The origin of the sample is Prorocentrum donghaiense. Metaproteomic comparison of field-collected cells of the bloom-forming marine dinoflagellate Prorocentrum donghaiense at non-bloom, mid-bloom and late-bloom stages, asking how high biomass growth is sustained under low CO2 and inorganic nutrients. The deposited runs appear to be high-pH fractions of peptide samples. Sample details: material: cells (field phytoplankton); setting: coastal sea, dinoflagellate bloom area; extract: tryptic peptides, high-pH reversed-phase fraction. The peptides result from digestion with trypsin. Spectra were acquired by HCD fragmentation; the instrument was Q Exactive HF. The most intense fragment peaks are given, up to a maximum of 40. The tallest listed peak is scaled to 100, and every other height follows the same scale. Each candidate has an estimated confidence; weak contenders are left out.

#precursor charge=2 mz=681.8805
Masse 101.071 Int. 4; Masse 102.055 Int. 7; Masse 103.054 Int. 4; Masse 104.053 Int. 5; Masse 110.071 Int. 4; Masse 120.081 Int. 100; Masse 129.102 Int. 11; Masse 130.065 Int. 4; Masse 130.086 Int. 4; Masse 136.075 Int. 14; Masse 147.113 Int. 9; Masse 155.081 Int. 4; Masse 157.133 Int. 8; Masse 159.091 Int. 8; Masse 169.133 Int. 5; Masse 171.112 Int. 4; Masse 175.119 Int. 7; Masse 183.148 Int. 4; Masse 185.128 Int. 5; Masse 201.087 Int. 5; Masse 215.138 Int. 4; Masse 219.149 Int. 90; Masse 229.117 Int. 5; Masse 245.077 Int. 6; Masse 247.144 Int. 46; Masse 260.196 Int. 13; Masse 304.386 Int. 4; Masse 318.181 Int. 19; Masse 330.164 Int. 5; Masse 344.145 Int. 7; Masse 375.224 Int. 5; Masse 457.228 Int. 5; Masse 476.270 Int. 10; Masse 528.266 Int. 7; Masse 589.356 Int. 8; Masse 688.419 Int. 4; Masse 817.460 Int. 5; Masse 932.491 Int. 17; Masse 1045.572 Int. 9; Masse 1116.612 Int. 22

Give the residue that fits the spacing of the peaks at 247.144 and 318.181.
Observed 71.037, residue mass 71.037, matched to alanine (A).

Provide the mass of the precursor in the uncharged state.
Neutral mass: 1361.746 Da; formula: (m/z − 1.00728) × 2.

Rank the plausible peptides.
FVALDEVLTDLK (secure, 99%)

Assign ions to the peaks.
imm. E (102.055) | imm. F (120.081) | y1-H2O (129.102) | y1-NH3 (130.086) | y1 (147.113) | internal AL-CO (157.133) | internal VA (171.112) | internal AL (185.128) | internal LT (215.138) | a2 (219.149) | internal LD (229.117) | internal DE (245.077) | b2 (247.144) | y2 (260.196) | b3 (318.181) | internal LTD (330.164) | internal DEV (344.145) | y3 (375.224) | internal LDEV (457.228) | y4 (476.270) | y5 (589.356) | y6 (688.419) | y7 (817.460) | y8 (932.491) | y9 (1045.572) | y10 (1116.612)

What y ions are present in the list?
y1, y2, y3, y4, y5, y6, y7, y8, y9 and y10.

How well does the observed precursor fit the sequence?
The calculated value is m/z 681.8794, and the resulting error is +1.6 ppm.